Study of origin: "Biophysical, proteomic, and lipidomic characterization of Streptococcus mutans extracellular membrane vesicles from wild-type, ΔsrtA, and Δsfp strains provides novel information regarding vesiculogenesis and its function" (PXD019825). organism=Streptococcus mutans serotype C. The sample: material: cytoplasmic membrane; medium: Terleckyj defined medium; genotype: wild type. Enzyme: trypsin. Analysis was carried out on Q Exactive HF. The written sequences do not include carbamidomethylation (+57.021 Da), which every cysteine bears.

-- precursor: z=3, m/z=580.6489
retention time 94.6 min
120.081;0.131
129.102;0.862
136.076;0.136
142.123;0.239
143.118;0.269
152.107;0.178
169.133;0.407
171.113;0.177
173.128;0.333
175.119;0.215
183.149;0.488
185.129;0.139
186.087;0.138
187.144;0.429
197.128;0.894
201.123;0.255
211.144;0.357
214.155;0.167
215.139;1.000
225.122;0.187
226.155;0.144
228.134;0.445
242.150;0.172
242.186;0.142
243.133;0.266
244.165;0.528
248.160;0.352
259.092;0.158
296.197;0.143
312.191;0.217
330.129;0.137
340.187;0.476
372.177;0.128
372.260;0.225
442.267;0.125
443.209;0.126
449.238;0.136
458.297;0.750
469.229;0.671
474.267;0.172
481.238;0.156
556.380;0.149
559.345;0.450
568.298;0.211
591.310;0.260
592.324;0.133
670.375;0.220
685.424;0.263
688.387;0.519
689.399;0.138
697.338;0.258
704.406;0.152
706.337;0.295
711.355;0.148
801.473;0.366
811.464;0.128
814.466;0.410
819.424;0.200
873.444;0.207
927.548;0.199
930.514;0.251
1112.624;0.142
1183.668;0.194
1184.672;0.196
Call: ELPLEEVEIETPITK
Match confidence: confident
Alternative assignments: none
Molecular formula: C78H130N16O28 | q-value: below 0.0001 | Protein: Uracil phosphoribosyltransferase (upp, Q8DST6) | Protein positions: 47-61 | Taxon: Streptococcus mutans
Peak identities:
m/z 248.160: y2
m/z 458.297: y4
m/z 559.345: y5
m/z 688.387: y6
m/z 801.473: y7
m/z 930.514: y8
m/z 243.133: b2
m/z 340.187: b3
m/z 711.355: b6
m/z 129.102: y1-H2O
m/z 670.375: y6-H2O
m/z 225.122: b2-H2O
m/z 215.139: a2
m/z 312.191: a3
m/z 372.177: LEE internal
m/z 469.229: PLEE internal
m/z 568.298: PLEEV internal
m/z 697.338: PLEEVE internal
Probably mixed in: LTVQIANALEEALKPK (3+), giving y2 244.165, y3 372.260, b4 442.267, y5 556.380, y6 685.424, b8 811.464, y7 814.466, y8 927.548, y10 1112.624, y11 1183.668